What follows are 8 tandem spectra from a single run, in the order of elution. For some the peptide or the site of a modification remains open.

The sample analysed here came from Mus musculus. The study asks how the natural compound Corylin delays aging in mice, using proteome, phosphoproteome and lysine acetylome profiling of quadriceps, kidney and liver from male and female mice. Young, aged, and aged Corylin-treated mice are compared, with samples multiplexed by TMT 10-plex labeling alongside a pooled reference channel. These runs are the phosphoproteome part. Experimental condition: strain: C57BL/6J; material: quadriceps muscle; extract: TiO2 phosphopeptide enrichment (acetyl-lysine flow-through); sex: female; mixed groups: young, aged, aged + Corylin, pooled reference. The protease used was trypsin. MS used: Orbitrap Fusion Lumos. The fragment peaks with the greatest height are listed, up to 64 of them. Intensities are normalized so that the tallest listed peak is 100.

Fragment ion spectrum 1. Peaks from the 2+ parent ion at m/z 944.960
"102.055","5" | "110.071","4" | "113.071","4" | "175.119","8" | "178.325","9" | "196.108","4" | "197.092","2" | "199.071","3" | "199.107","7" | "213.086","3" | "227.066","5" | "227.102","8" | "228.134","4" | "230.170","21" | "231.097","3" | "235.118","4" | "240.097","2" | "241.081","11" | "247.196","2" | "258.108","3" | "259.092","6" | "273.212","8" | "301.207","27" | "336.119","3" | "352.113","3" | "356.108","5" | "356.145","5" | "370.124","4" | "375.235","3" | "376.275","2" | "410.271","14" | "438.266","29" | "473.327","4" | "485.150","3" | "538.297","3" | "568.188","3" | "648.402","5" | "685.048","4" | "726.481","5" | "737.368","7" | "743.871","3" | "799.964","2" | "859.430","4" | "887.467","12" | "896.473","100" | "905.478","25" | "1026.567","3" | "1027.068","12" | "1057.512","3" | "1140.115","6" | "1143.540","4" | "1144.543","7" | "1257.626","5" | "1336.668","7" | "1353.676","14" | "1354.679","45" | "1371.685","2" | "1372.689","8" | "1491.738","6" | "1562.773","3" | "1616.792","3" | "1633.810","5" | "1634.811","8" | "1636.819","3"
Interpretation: [+229.1629]-AHPLS[+79.9663]QSFSSYSIR 0.70; [+229.1629]-AHPLSQS[+79.9663]FSSYSIR 0.30
Too few site-determining ions to place the modification firmly.
Fragment assignments, assuming the first: 175.119 (y1); 375.235 (y3); 538.297 (y4); 859.430 (y7); 301.207 (b1); 438.266 (b2); 648.402 (b4); 1143.540 (y10-H3PO4); 1353.676 (y12-H3PO4); 273.212 (a1); 410.271 (a2); 110.071 (Imm-H); 230.170 (intact tag)

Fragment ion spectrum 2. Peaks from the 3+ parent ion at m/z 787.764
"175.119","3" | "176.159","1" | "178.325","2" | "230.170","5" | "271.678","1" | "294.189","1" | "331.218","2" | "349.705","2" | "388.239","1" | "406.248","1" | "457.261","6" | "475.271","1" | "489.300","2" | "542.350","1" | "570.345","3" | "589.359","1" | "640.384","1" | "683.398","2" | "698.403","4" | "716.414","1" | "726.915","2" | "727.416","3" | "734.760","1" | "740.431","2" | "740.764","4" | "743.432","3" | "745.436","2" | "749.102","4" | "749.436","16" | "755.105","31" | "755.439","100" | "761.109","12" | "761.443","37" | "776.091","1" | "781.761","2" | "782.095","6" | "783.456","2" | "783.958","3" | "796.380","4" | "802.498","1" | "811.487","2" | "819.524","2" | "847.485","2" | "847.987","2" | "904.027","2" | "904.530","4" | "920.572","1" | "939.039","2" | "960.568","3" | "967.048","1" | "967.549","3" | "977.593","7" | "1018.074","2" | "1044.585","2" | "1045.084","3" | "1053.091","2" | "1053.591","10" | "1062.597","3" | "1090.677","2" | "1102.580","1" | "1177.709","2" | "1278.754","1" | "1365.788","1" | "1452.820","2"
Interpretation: [+229.1629]-TGS[+79.9663]LQLSSTSIGTSSLK[+229.1629]R 0.99
PTMs: a TMT 6/10/11-plex tag on the N-terminus, phosphorylation on S3 and a TMT 6/10/11-plex tag on K17 | Calculated mass: 2360.2718 Da
Fragment assignments: 175.119 (y1); 819.524 (y5); 920.572 (y6); 977.593 (y7); 489.300 (y7^2); 1090.677 (y8); 1177.709 (y9); 589.359 (y9^2); 1278.754 (y10); 1365.788 (y11); 683.398 (y11^2); 1452.820 (y12); 726.915 (y12^2); 783.456 (y13^2); 847.485 (y14^2); 904.027 (y15^2); 331.218 (b1); 388.239 (b2); 796.380 (b5); 802.498 (y5-NH3); 960.568 (y7-NH3); 967.048 (y17-H3PO4^2); 457.261 (b3-H3PO4); 570.345 (b4-H3PO4); 698.403 (b5-H3PO4); 811.487 (b6-H3PO4); 755.105 (precursor-H3PO4^3); 781.761 (precursor-H2O^3); 782.095 (precursor-NH3^3); 230.170 (intact tag); 727.416 (y12^2 M+1); 783.958 (y13^2 M+1); 847.987 (y14^2 M+1); 904.530 (y15^2 M+1); 967.549 (y17-H3PO4^2 M+1)

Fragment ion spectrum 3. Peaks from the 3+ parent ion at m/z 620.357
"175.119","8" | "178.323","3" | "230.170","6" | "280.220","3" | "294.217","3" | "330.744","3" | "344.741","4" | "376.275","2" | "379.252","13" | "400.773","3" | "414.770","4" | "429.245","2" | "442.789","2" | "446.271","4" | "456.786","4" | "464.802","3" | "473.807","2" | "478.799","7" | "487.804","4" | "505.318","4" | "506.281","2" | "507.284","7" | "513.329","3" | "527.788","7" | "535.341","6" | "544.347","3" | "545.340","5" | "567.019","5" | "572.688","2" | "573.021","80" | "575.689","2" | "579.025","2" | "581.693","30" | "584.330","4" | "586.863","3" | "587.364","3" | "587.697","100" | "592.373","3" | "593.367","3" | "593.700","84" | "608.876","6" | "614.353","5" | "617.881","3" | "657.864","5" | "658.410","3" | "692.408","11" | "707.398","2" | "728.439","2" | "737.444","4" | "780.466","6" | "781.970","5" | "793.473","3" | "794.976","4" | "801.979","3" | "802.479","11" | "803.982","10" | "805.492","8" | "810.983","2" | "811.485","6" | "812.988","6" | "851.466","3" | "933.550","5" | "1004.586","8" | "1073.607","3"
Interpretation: [+229.1629]-K[+229.1629]TS[+79.9663]AQLFVTGIR 0.98
PTMs: a TMT 6/10/11-plex tag on the N-terminus, a TMT 6/10/11-plex tag on K1 and phosphorylation on S3 | Calculated mass: 1858.0483 Da
Fragment assignments: 175.119 (y1); 446.271 (y4); 545.340 (y5); 692.408 (y6); 805.492 (y7); 933.550 (y8); 1004.586 (y9); 294.217 (b1^2); 344.741 (b2^2); 527.788 (b5^2); 584.330 (b6^2); 657.864 (b7^2); 707.398 (b8^2); 429.245 (y4-NH3); 1073.607 (y10-H3PO4); 379.252 (b3-H3PO4^2); 414.770 (b4-H3PO4^2); 478.799 (b5-H3PO4^2); 535.341 (b6-H3PO4^2); 608.876 (b7-H3PO4^2); 658.410 (b8-H3PO4^2); 737.444 (b10-H3PO4^2); 587.697 (precursor-H3PO4^3); 614.353 (precursor-H2O^3); 230.170 (intact tag)

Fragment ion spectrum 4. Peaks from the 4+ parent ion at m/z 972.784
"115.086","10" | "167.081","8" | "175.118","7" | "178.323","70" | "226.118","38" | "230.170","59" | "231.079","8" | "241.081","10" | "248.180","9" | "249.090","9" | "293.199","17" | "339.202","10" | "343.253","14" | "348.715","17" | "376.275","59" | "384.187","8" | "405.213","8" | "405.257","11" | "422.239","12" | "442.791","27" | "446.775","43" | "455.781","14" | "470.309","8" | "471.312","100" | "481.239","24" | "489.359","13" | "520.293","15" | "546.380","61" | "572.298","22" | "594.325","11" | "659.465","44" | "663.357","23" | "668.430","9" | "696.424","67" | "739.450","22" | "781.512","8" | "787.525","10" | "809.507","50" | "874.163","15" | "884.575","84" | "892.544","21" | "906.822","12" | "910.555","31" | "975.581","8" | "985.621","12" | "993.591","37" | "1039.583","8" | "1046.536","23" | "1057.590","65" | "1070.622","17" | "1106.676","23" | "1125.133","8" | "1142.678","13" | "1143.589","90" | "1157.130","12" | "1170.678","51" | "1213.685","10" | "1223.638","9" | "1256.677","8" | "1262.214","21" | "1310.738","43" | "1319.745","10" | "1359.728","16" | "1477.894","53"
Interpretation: [+229.1629]-LQPQITM[+15.9949]IPPSAQPPRTQT[+79.9663]PPLGQTPQLGLK[+229.1629] 0.75; [+229.1629]-LQPQITM[+15.9949]IPPSAQPPRT[+79.9663]QTPPLGQTPQLGLK[+229.1629] 0.15; [+229.1629]-LQPQITM[+15.9949]IPPS[+79.9663]AQPPRTQTPPLGQTPQLGLK[+229.1629] 0.05
Too few site-determining ions to place the modification firmly.
Fragment assignments, assuming the first: 376.275 (y1); 489.359 (y2); 546.380 (y3); 659.465 (y4); 787.525 (y5); 884.575 (y6); 442.791 (y6^2); 985.621 (y7); 1477.894 (y12); 739.450 (y12^2); 906.822 (y23^3); 343.253 (b1); 471.312 (b2); 696.424 (b4); 809.507 (b5); 910.555 (b6); 1057.590 (b7); 1170.678 (b8); 1070.622 (y18-H3PO4^2); 1213.685 (y21-H3PO4^2); 1262.214 (y22-H3PO4^2); 892.544 (b6-H2O); 993.591 (b7-CH4SO); 1039.583 (b7-H2O); 1106.676 (b8-CH4SO); 1157.130 (b19-H3PO4^2); 1310.738 (b22-H3PO4^2); 668.430 (a4); 781.512 (a5); 1142.678 (a8); 226.118 (QP internal); 231.079 (TM[+15.9949]-H2O internal); 249.090 (TM[+15.9949] internal); 339.202 (PQI internal); 384.187 (PSAQ internal); 481.239 (PPSAQ internal); 594.325 (PPLGQT internal); 230.170 (intact tag)

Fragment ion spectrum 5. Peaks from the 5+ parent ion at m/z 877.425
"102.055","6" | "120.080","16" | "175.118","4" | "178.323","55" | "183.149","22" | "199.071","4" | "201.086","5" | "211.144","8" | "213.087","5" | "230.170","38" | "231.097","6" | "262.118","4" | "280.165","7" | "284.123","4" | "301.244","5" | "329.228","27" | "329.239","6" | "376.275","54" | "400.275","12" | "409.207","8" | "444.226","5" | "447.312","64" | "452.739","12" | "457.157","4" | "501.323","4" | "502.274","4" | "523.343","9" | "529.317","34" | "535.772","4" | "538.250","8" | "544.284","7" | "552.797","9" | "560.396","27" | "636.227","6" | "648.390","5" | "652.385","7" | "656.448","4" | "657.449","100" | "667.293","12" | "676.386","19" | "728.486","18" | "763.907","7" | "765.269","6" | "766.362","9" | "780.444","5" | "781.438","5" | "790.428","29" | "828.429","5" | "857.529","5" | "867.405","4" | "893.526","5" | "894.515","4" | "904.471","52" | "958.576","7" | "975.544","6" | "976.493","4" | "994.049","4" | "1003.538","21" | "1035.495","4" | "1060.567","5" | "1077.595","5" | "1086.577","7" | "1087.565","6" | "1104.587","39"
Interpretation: [+229.1629]-VAEFNNVTPLSEEEVTSVK[+229.1629]DM[+15.9949]S[+79.9663]PS[+79.9663]AETEAPLAK[+229.1629] 0.25; [+229.1629]-VAEFNNVTPLS[+79.9663]EEEVTSVK[+229.1629]DM[+15.9949]S[+79.9663]PSAETEAPLAK[+229.1629] 0.20; [+229.1629]-VAEFNNVTPLSEEEVTS[+79.9663]VK[+229.1629]DM[+15.9949]S[+79.9663]PSAETEAPLAK[+229.1629] 0.15; [+229.1629]-VAEFNNVTPLSEEEVT[+79.9663]SVK[+229.1629]DM[+15.9949]S[+79.9663]PSAETEAPLAK[+229.1629] 0.10
Too few site-determining ions to place the modification firmly.
Fragment assignments, assuming the first: 376.275 (y1); 447.312 (y2); 560.396 (y3); 657.449 (y4); 329.228 (y4^2); 728.486 (y5); 857.529 (y6); 958.576 (y7); 329.239 (b1); 400.275 (b2); 529.317 (b3); 676.386 (b4); 790.428 (b5); 904.471 (b6); 1003.538 (b7); 1104.587 (b8); 1086.577 (b8-H2O); 1087.565 (b8-NH3); 301.244 (a1); 501.323 (a3); 648.390 (a4); 975.544 (a7); 183.149 (PL-CO internal); 201.086 (AE internal); 211.144 (PL internal); 213.087 (ET-H2O internal); 231.097 (ET internal); 262.118 (FN internal); 102.055 (Imm-E); 120.080 (Imm-F); 230.170 (intact tag)

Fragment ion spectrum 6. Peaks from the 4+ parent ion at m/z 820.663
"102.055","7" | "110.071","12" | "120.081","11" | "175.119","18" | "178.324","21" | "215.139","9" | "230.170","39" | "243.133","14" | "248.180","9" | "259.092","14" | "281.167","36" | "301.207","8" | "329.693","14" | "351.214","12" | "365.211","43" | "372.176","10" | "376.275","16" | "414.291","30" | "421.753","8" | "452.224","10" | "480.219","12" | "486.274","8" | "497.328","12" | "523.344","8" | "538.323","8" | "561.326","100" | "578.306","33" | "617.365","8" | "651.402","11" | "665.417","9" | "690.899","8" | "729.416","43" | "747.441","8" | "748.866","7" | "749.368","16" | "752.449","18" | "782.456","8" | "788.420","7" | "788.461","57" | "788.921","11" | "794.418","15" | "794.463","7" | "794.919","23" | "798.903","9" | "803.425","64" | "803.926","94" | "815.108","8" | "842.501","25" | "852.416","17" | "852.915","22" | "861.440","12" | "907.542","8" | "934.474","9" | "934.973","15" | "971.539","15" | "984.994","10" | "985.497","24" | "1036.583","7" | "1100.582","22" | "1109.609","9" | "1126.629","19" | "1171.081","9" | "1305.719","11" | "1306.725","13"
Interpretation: [+229.1629]-ALM[+15.9949]PALEELTFDPSSAHPS[+79.9663]LVVSSSGRR 0.20; [+229.1629]-ALM[+15.9949]PALEELTFDPSSAHPSLVVS[+79.9663]SSGRR 0.20; [+229.1629]-ALM[+15.9949]PALEELTFDPSSAHPSLVVSSS[+79.9663]GRR 0.20; [+229.1629]-ALM[+15.9949]PALEELTFDPSSAHPSLVVSS[+79.9663]SGRR 0.15
Too few site-determining ions to place the modification firmly.
Fragment assignments, assuming the first: 175.119 (y1); 852.416 (y16^2); 301.207 (b1); 414.291 (b2); 561.326 (b3); 729.416 (b5); 842.501 (b6); 971.539 (b7); 1100.582 (b8); 1126.629 (y11-H3PO4); 803.425 (y16-H3PO4^2); 934.474 (y18-H3PO4^2); 984.994 (y19-H3PO4^2); 497.328 (b3-CH4SO); 665.417 (b5-CH4SO); 907.542 (b7-CH4SO); 1036.583 (b8-CH4SO); 372.176 (LEE internal); 480.219 (PSSAH internal); 102.055 (Imm-E); 110.071 (Imm-H); 120.081 (Imm-F); 230.170 (intact tag); 803.926 (y16-H3PO4^2 M+1); 852.915 (y16^2 M+1); 934.973 (y18-H3PO4^2 M+1)

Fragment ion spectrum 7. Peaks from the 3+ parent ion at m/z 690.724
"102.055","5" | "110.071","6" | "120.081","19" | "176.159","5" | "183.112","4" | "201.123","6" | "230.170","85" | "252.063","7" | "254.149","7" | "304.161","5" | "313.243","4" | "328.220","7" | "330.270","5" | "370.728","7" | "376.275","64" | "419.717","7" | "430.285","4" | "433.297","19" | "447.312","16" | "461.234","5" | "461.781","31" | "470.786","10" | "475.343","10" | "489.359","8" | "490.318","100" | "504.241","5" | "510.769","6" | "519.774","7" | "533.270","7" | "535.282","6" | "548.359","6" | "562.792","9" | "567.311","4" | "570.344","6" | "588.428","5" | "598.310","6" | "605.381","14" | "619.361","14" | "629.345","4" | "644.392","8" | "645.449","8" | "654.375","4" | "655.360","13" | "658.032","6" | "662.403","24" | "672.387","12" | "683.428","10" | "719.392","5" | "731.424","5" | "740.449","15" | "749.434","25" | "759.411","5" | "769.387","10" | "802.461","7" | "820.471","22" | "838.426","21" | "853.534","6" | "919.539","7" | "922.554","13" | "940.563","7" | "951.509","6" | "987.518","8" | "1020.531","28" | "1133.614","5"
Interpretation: [+229.1629]-SLAS[+79.9663]LGLSLVASGGTAK[+229.1629] 0.98
PTMs: a TMT 6/10/11-plex tag on the N-terminus, phosphorylation on S4 and a TMT 6/10/11-plex tag on K17 | Calculated mass: 2069.1539 Da
Fragment assignments: 376.275 (y1); 447.312 (y2); 548.359 (y3); 605.381 (y4); 662.403 (y5); 749.434 (y6); 820.471 (y7); 919.539 (y8); 430.285 (b2); 838.426 (b6); 951.509 (b7); 644.392 (y5-H2O); 731.424 (y6-H2O); 802.461 (y7-H2O); 570.344 (b4-H3PO4); 683.428 (b5-H3PO4); 740.449 (b6-H3PO4); 853.534 (b7-H3PO4); 940.563 (b8-H3PO4); 1020.531 (b8-H2O); 1133.614 (b9-H2O); 230.170 (intact tag)

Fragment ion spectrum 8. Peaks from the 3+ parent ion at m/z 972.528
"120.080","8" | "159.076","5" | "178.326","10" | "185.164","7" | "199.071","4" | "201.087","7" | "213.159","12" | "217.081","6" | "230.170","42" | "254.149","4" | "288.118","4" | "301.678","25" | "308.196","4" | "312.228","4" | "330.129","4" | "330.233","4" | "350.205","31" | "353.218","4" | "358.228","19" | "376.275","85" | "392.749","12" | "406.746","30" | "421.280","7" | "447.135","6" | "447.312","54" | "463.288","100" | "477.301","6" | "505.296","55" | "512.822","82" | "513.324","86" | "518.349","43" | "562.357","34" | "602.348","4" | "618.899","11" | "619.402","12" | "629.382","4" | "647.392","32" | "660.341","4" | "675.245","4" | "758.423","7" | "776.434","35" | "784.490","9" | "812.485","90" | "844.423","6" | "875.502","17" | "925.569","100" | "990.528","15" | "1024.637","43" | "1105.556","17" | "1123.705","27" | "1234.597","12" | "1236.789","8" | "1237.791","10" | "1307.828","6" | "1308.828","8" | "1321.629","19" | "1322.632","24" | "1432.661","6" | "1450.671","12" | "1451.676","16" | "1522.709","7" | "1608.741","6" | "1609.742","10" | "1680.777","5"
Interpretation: [+229.1629]-QFPPILVVLASAESEDDVEEAAK[+229.1629] 0.99
PTMs: a TMT 6/10/11-plex tag on the N-terminus and a TMT 6/10/11-plex tag on K23 | Calculated mass: 2914.5581 Da
Fragment assignments: 376.275 (y1); 447.312 (y2); 518.349 (y3); 647.392 (y4); 776.434 (y5); 875.502 (y6); 990.528 (y7); 1105.556 (y8); 1234.597 (y9); 1321.629 (y10); 1450.671 (y11); 1608.741 (y13); 358.228 (b1); 505.296 (b2); 602.348 (b3); 812.485 (b5); 925.569 (b6); 1024.637 (b7); 1123.705 (b8); 1236.789 (b9); 1307.828 (b10); 629.382 (y4-H2O); 758.423 (y5-H2O); 1432.661 (y11-H2O); 330.233 (a1); 477.301 (a2); 784.490 (a5); 159.076 (AS internal); 185.164 (LV-CO internal); 199.071 (ES-H2O internal); 201.087 (AE internal); 213.159 (LV internal); 217.081 (ES internal); 288.118 (SAE internal); 308.196 (PPI internal); 312.228 (LVV internal); 330.129 (DDV internal); 421.280 (PPIL internal); 447.135 (SEDD internal); 120.080 (Imm-F); 230.170 (intact tag); 1237.791 (b9 M+1); 1308.828 (b10 M+1); 1322.632 (y10 M+1); 1451.676 (y11 M+1); 1609.742 (y13 M+1)